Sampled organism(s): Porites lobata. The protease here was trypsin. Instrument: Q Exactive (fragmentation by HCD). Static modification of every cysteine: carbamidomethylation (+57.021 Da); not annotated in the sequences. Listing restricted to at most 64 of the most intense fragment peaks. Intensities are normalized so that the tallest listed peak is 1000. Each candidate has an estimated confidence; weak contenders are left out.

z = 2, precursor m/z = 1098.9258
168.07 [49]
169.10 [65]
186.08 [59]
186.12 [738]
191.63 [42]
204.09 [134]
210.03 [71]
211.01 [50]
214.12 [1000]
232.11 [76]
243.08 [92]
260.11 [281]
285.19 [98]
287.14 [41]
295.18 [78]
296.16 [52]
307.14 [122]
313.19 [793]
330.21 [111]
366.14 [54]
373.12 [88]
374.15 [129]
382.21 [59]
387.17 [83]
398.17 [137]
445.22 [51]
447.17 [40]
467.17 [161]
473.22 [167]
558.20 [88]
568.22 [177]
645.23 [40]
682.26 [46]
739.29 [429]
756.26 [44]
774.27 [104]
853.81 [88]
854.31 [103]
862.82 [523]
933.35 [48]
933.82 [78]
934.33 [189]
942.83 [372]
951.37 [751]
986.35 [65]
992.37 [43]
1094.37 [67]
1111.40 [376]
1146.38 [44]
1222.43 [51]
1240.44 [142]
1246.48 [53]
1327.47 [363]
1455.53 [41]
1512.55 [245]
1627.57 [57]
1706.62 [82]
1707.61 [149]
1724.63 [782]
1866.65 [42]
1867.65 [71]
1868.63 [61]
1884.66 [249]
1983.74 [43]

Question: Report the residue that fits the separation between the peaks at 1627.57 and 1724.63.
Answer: Taking the difference yields 97.06, in agreement with proline (P), residue mass 97.05.

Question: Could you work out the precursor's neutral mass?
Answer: Result 2195.837 Da; calc: (m/z − 1.00728) × 2.

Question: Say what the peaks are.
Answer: a2 = 186.12 | b2 = 214.12 | VC-28 internal = 232.11 | VC internal = 260.11 | a3 = 285.19 | b3-18 = 295.18 | b3-17 = 296.16 | y2 = 307.14 | b3 = 313.19 | CPD internal = 373.12 | PDGQ internal = 398.17 | a4 = 445.22 | y3 = 467.17 | b4 = 473.22 | y4 = 568.22 | PDGNTC internal = 645.23 | y5 = 682.26 | y6 = 739.29 | y15-18^2 = 853.81 | y7 = 854.31 | y15^2 = 862.82 | y8-18 = 933.35 | y16-18^2 = 933.82 | y8-17 = 934.33 | y16^2 = 942.83 | y8 = 951.37 | y17^2 = 992.37 | y9-17 = 1094.37 | y9 = 1111.40 | y10-18 = 1222.43 | y10 = 1240.44 | b11 = 1246.48 | y11 = 1327.47 | y12 = 1455.53 | y13 = 1512.55 | y14 = 1627.57 | y15-18 = 1706.62 | y15-17 = 1707.61 | y15 = 1724.63 | y16-18 = 1866.65 | y16-17 = 1867.65 | y16 = 1884.66 | y17 = 1983.74

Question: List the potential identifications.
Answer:
1) NVVCPDGQSECPDGNTCCK	0.99

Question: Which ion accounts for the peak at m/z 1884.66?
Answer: You are looking at y16 at m/z 1884.66, which corresponds to the last 16 residues (CPDGQSECPDGNTCCK), charge 1+.